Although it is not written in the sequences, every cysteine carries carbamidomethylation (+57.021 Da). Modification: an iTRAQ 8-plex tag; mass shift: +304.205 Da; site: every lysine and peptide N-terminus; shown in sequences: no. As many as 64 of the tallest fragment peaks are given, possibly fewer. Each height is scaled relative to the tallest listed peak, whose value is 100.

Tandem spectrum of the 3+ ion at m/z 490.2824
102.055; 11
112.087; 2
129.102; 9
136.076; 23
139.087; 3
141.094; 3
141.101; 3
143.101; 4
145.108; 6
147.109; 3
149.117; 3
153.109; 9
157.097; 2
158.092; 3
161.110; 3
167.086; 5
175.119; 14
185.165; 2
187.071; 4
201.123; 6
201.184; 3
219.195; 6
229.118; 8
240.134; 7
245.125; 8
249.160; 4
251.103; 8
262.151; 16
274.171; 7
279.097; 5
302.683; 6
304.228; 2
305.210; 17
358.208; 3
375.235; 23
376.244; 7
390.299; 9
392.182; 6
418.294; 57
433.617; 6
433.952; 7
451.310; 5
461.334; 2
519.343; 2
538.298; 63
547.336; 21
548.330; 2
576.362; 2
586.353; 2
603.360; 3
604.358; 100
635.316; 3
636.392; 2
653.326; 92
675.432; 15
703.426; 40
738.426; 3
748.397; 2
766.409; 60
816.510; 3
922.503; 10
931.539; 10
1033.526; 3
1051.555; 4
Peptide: IEGVLDYISR
Chance of being right: 99%
Modifications: only the fixed ones
Formula: C59[13C]7H109N16[15N]O20
Calculated mass: 1467.8240 Da
Mass error: +0.9 ppm
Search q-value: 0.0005
Species: Phaeodactylum tricornutum
Neutral mass: 1467.825 Da
Fragment matches: y1 = 175.119, y2 = 262.151, y3 = 375.235, y4 = 538.298, y5 = 653.326, y6 = 766.409, y8 = 922.503, y9 = 1051.555, b1 = 418.294, b2 = 547.336, b3 = 604.358, b4 = 703.426, b5 = 816.510, b6 = 931.539, y1-NH3 = 158.092, y2-NH3 = 245.125, y3-NH3 = 358.208, y5-H2O = 635.316, y6-H2O = 748.397, y9-H2O = 1033.526, b3-H2O = 586.353, a1 = 390.299, a2 = 519.343, a3 = 576.362, a4 = 675.432, internal GV-CO = 129.102, internal GV = 157.097, internal EG = 187.071, internal IS = 201.123, internal LD = 229.118, internal DY-CO = 251.103, internal DY = 279.097, internal LDY = 392.182, immonium E = 102.055, immonium R-NH3 = 112.087, immonium Y = 136.076, whole tag = 305.210

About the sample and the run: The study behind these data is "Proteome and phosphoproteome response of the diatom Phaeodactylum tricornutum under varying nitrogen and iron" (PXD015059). Sample species: Phaeodactylum tricornutum. Recorded for this sample: material: cells. Enzyme used for proteolysis: trypsin. Measured on LTQ Orbitrap Velos.